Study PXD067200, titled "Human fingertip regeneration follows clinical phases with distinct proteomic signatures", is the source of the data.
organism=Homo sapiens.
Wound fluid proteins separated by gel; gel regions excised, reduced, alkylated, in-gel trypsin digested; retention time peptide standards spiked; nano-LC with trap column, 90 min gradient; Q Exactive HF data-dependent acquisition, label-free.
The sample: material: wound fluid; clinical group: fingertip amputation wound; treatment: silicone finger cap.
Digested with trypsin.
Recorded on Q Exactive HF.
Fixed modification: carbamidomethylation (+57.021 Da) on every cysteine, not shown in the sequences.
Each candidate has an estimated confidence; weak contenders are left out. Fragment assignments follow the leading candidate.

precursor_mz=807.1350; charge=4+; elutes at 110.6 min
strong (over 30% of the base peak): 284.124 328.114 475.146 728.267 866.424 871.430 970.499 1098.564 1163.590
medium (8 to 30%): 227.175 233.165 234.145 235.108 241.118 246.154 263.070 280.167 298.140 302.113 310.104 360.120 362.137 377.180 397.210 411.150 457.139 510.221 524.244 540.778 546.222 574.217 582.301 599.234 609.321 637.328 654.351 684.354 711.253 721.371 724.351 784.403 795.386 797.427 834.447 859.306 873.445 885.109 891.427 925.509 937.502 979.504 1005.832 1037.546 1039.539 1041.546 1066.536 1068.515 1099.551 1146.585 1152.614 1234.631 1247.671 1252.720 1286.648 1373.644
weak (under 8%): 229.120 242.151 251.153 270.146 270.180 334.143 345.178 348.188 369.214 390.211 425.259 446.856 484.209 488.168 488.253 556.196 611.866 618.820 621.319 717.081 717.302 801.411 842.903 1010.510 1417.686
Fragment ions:
mz,ion
310.10,b3-H2O
328.11,b3
348.19,int. SFL
360.12,int. PDM[Oxidation]
362.14,int. DM[Oxidation]V
377.18,y3
411.15,b4-CH4SO
457.14,b4-H2O
475.15,b4
510.22,b5-CH4SO
524.24,y4
540.78,y9-H2O 2+
546.22,a5
556.20,b5-H2O
574.22,b5
637.33,y5
784.40,y6
871.43,y7
970.50,y8
1098.56,y9
Call: DPDM[Oxidation]VWDFWSLRPESLHQVSFLFSDR
Confidence: strong, 90%
Chemical formula: C148H209N37O43S
Calculated mass: 3224.5026 Da
Mass error: +2.6 ppm
Bond coverage: 10 of 25
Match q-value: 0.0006
Observed mass: 3224.511 Da